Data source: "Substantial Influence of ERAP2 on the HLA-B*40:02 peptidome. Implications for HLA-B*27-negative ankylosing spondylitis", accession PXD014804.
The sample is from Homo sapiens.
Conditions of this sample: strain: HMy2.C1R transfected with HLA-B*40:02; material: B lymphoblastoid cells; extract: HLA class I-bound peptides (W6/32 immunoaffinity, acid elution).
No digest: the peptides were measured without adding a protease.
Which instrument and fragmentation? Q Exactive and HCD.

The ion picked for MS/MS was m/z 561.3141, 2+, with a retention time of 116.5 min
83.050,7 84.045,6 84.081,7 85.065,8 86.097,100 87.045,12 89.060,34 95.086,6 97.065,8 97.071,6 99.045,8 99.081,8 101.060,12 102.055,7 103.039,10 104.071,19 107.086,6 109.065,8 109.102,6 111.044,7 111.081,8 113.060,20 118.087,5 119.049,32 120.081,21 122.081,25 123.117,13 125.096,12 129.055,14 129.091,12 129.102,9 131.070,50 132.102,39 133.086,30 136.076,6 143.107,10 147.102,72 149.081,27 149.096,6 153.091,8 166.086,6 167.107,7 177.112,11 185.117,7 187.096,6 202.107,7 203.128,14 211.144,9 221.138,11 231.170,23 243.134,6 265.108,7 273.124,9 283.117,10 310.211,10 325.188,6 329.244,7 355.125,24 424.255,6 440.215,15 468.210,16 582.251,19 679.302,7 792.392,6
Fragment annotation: [(132.102, "y1 +L"), (231.170, "y2 +V"), (355.125, "b3 +[Gln->pyro-Glu]-QEN"), (468.210, "b4 +L"), (582.251, "b5 +N"), (679.302, "b6 +P"), (792.392, "b7 +L"), (84.045, "a1"), (440.215, "a4"), (310.211, "internal PLV"), (325.188, "internal LNP"), (424.255, "internal NPLV"), (86.097, "immonium L/I"), (102.055, "immonium E")]
Matches:
1) [Gln->pyro-Glu]-QENLNPLVVL | very strong
Precursor error: +0.7 ppm; Intensity explained: 30%; Cleavages seen: 7 of 9; Protein match: DNA-directed RNA polymerase III subunit RPC1 (POLR3A, O14802); Protein positions: 215-224; Observed mass: 1120.614 Da